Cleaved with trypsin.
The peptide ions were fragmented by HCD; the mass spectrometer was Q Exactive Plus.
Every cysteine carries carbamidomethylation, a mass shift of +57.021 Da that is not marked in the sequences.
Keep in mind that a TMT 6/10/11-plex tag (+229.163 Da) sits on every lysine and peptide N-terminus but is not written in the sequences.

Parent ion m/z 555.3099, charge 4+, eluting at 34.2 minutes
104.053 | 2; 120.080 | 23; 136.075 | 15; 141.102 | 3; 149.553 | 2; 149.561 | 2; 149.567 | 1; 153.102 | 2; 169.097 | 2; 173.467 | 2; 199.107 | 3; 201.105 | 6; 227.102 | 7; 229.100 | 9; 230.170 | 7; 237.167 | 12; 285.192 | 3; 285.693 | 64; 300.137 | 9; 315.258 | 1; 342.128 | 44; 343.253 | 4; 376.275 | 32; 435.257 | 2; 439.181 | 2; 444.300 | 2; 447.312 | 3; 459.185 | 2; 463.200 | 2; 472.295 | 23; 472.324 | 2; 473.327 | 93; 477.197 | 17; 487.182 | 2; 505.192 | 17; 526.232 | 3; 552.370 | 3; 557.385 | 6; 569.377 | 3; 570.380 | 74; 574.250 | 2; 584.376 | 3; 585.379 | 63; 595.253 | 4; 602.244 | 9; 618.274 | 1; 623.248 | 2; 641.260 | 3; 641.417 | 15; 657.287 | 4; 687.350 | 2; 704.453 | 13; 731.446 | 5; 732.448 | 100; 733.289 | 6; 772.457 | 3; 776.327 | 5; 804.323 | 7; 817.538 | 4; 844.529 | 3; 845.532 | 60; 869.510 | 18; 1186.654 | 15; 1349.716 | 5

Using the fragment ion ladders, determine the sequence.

Precursor m/z 555.3099, charge 4+, neutral mass 2217.210 Da.

Stepping through the y ions from the C-terminus, beginning from water plus a proton (19.018):
y1 376.275: +357.257 = K(+229.16)
y2 473.327: +97.052 = P
y3 570.380: +97.053 = P
y4 641.417: +71.037 = A
y5 772.457: +131.040 = M
y6 869.510: +97.053 = P
Subtracting the last y ion from MH+: 1348.71 = residues not identified by this step

b ladder (N-terminus first), start = proton (1.007):
b1 343.253: +342.246 = L/I with the terminal +229.16
b2 472.295: +129.042 = E
b3 585.379: +113.084 = L/I
b4 732.448: +147.069 = F
b5 845.532: +113.084 = L/I
b ion 1186.654: +341.122 = residues not identified by this step
b ion 1349.716: +163.062 = Y

Combined: LELFL<gap 341.122>YPMAPPK. These steps give only the mass of each gap. Read L as L or I.

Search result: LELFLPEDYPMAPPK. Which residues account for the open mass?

PED accounts for the 341.122 gap (calc. 341.122).
Total: 2217.216 Da calculated, 2217.210 Da from the precursor.

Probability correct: 0.99
Peak assignments: b4 = 732.448 | y2 = 473.327 | y3 = 570.380 | y3++ = 285.693 | b3 = 585.379 | b5 = 845.532 | int PED = 342.128 | y1 = 376.275 | b2 = 472.295 | immonium F = 120.080 | y6 = 869.510 | int PEDY = 505.192 | immonium Y = 136.075 | b8 = 1186.654 | y4 = 641.417 | a4 = 704.453 | y2++ = 237.167 | int PEDYP = 602.244 | int PM = 229.100 | int PMA = 300.137 | tag ion = 230.170 | int PE = 227.102 | a3 = 557.385 | int PM-CO = 201.105 | int PEDYPM = 733.289 | b9 = 1349.716 | a5 = 817.538 | b1 = 343.253 | int PE-CO = 199.107 | int AP-CO = 141.102 | y5 = 772.457 | y3-H2O = 552.370 | int AP = 169.097 | immonium M = 104.053 | int YPMA = 463.200 | y6++ = 435.257 | a2 = 444.300 | y10++ = 687.350 | a1 = 315.258